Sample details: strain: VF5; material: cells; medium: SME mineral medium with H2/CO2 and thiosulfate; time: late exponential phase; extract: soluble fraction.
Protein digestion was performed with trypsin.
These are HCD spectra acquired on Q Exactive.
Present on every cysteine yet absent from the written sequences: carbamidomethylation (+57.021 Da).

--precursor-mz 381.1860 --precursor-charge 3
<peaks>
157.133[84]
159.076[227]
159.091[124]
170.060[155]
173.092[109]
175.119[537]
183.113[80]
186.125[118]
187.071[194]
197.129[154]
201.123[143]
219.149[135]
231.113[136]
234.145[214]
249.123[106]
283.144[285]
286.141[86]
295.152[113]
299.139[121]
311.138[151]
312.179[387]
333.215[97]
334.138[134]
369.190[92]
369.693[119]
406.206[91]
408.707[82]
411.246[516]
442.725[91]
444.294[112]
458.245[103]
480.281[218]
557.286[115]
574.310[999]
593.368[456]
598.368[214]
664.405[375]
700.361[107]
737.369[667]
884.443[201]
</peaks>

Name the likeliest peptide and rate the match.
AGEFYYVHR, 0.99

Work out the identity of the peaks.
159.076: GE-28 internal
175.119: y1
187.071: GE internal
283.144: FY-28 internal
295.152: y2-17
311.138: FY internal
312.179: y2
334.138: GEF internal
369.190: y5^2
411.246: y3
442.725: y6^2
557.286: y4-17
574.310: y4
737.369: y5
884.443: y6